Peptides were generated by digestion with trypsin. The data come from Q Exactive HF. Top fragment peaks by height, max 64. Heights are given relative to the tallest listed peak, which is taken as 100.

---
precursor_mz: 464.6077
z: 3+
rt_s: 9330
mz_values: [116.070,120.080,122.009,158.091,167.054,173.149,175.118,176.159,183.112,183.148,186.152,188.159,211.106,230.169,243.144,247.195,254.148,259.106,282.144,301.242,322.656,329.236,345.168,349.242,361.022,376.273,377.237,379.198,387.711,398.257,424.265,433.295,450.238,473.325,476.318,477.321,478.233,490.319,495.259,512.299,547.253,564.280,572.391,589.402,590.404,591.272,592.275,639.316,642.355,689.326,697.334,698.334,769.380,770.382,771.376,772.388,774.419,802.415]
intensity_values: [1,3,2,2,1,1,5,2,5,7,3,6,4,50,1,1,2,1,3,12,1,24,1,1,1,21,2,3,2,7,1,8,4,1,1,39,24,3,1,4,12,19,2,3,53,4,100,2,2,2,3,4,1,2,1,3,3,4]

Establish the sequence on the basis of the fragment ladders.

The precursor at m/z 464.6077 with charge 3+ has a neutral mass of 1390.801 Da.

y series, C-terminal end first, starting from the mass of water plus a proton (19.018):
y1 376.273: +357.255 = K(+229.16)
y2 477.321: +101.048 = T
y3 590.404: +113.083 = L/I
From: last y ion; to: whole peptide (MH+); difference: 801.40 = an open gap

b ions read from the N-terminal end; the starting point is a proton (1.007):
b1 329.236: +328.229 = V with the terminal +229.16
b2 478.233: +148.997 = C(+45.99)
b3 592.275: +114.042 = N
b4 689.326: +97.051 = P
b5 802.415: +113.089 = L/I
Mass difference, last b ion to MH+ minus H2O: 571.38 = an open gap

Sequence matched: [TMT6plex]-VC[Methylthio]NPIITK[TMT6plex] (theoretical mass 1390.808 Da). Telling L from I takes more than these masses.

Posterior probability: 0.99
Peak identities: 230.169 is intact tag; 301.242 is a(1); 329.236 is b(1); 376.273 is y(1); 450.238 is a(2); 477.321 is y(2); 478.233 is b(2); 564.280 is a(3); 572.391 is y(3)-H2O; 590.404 is y(3); 592.275 is b(3); 689.326 is b(4); 774.419 is a(5); 802.415 is b(5)